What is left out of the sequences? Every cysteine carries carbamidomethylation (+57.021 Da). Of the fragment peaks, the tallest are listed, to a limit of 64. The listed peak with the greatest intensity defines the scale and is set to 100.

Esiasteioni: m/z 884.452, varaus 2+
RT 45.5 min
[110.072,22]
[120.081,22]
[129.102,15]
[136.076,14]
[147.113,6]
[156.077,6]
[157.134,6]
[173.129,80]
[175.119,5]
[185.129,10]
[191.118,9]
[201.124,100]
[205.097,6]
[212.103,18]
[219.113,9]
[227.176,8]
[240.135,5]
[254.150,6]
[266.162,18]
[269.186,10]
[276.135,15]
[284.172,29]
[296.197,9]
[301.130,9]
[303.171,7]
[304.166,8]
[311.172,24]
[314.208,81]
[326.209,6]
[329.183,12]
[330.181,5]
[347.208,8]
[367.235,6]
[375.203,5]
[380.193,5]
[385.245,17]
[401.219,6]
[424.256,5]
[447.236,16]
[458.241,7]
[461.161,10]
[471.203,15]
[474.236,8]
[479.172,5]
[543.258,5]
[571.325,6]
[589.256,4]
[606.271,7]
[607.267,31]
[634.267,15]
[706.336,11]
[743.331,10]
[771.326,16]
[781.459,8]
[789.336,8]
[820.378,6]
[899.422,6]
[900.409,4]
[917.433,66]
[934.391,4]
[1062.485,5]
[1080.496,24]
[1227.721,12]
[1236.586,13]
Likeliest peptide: SLLAFGVYPNVCYHK - 0.99
Mods: only the fixed ones
Formula: C83H122N20O21S
Share of listed intensity explained: 83%
Bonds covered: 12 of 14
Organism: Homo sapiens
Neutral mass: 1766.889 Da
Annotation:
| m/z | ion |
|---|---|
| 110.072 | Imm-H |
| 120.081 | Imm-F |
| 129.102 | y(1)-H2O |
| 136.076 | Imm-Y |
| 147.113 | y(1) |
| 157.134 | int. LA-CO |
| 173.129 | a(2) |
| 185.129 | int. LA |
| 191.118 | int. AF-CO |
| 201.124 | b(2) |
| 205.097 | int. FG |
| 212.103 | int. PN |
| 219.113 | int. AF |
| 227.176 | int. LL |
| 266.162 | y(2)-H2O |
| 276.135 | int. AFG |
| 284.172 | y(2) |
| 296.197 | b(3)-H2O |
| 301.130 | int. YH |
| 304.166 | int. FGV |
| 311.172 | int. PNV |
| 314.208 | b(3) |
| 367.235 | b(4)-H2O |
| 375.203 | int. AFGV |
| 385.245 | b(4) |
| 447.236 | y(3) |
| 461.161 | int. CYH |
| 471.203 | int. PNVC |
| 474.236 | int. VYPN |
| 571.325 | b(6)-H2O |
| 589.256 | y(4)-H2O |
| 607.267 | y(4) |
| 634.267 | int. PNVCY |
| 706.336 | y(5) |
| 771.326 | int. PNVCYH |
| 820.378 | y(6) |
| 900.409 | y(7)-NH3 |
| 917.433 | y(7) |
| 1080.496 | y(8) |
| 1236.586 | y(10) |

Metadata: The origin of the sample is Homo sapiens. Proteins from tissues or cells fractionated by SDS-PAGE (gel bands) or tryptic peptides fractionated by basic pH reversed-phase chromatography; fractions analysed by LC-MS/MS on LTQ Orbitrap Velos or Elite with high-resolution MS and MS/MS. Fragmentation mode: HCD.